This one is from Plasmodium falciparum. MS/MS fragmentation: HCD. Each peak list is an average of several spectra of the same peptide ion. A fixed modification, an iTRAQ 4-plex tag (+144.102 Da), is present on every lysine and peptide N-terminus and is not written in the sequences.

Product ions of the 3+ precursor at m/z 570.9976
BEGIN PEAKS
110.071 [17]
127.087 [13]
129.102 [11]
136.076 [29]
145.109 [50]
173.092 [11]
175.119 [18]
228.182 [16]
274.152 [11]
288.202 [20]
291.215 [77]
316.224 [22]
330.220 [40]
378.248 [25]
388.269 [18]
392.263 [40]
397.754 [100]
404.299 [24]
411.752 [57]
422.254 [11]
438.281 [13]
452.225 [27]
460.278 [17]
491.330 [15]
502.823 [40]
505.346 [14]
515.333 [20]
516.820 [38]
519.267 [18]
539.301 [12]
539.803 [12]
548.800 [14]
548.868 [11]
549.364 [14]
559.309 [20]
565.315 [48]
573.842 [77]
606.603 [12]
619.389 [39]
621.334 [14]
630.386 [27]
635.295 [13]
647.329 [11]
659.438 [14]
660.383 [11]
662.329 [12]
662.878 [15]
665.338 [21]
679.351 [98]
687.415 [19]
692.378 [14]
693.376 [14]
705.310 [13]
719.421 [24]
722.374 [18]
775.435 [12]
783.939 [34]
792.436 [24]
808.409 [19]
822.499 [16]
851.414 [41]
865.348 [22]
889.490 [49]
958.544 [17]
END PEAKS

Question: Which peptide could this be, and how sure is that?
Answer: ELKYPLNLYNR
Confidence: 0.99

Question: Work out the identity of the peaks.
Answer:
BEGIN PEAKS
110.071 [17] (?)
127.087 [13] (?)
129.102 [11] (?)
136.076 [29] (immonium Y)
145.109 [50] (whole tag)
173.092 [11] (?)
175.119 [18] (y1)
228.182 [16] (?)
274.152 [11] (b1)
288.202 [20] (?)
291.215 [77] (?)
316.224 [22] (?)
330.220 [40] (b3++)
378.248 [25] (?)
388.269 [18] (?)
392.263 [40] (?)
397.754 [100] (?)
404.299 [24] (?)
411.752 [57] (b4++)
422.254 [11] (?)
438.281 [13] (?)
452.225 [27] (y3)
460.278 [17] (b5++)
491.330 [15] (?)
502.823 [40] (?)
505.346 [14] (?)
515.333 [20] (?)
516.820 [38] (b6++)
519.267 [18] (?)
539.301 [12] (?)
539.803 [12] (?)
548.800 [14] (?)
548.868 [11] (?)
549.364 [14] (?)
559.309 [20] (?)
565.315 [48] (y4)
573.842 [77] (b7++)
606.603 [12] (?)
619.389 [39] (?)
621.334 [14] (?)
630.386 [27] (b8++)
635.295 [13] (?)
647.329 [11] (?)
659.438 [14] (b3)
660.383 [11] (?)
662.329 [12] (y5-NH3)
662.878 [15] (y9++)
665.338 [21] (?)
679.351 [98] (y5)
687.415 [19] (?)
692.378 [14] (?)
693.376 [14] (?)
705.310 [13] (?)
719.421 [24] (y10++)
722.374 [18] (?)
775.435 [12] (?)
783.939 [34] (?)
792.436 [24] (y6)
808.409 [19] (?)
822.499 [16] (b4)
851.414 [41] (?)
865.348 [22] (?)
889.490 [49] (y7)
958.544 [17] (?)
END PEAKS